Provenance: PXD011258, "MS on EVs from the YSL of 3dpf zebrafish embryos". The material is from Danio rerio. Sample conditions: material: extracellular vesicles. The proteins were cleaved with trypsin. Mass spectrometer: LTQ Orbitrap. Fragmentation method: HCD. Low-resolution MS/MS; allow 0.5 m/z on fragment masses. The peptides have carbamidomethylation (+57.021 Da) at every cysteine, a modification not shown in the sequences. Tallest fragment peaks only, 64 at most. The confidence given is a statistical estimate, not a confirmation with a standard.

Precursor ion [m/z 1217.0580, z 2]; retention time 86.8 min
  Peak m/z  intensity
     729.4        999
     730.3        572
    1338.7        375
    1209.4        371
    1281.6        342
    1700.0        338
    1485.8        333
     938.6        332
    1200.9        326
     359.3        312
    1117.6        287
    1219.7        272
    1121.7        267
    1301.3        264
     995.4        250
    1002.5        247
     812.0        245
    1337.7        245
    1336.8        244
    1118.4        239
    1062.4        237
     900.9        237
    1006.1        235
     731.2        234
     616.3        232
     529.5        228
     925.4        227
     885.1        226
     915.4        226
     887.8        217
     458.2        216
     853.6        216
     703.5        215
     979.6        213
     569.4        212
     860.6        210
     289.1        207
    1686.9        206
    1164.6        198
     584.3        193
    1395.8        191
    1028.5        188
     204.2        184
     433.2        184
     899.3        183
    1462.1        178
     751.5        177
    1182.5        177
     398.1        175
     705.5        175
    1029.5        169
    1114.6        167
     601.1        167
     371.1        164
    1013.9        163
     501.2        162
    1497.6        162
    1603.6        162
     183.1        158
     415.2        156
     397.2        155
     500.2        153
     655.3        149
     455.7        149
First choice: QCSGLSDTTFGYSEGNPCIIVK
Confidence in the match: highly likely
Chemical formula: C103H161N27O37S2; Calculated monoisotopic mass: 2432.0988 Da; Precursor mass error: +1.1 ppm; Intensity explained: 21%; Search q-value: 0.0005; From protein: Sodium/potassium-transporting ATPase subunit beta (atp1b3b, Q9DGI4); Species: Danio rerio; Precursor neutral mass: 2432.101 Da; Residues whose order the peaks leave open: Q1-C2, S3-G4, L5-F10, G11-N16, P17-I19, I20-K22
Assigned peaks: 359.3: y3, 729.4: y6, 1336.8: y12, 289.1: b2, 433.2: b4, 415.2: b4-H2O, 616.3: b6-NH3, 730.3: y6 isotope, 1337.7: y12 isotope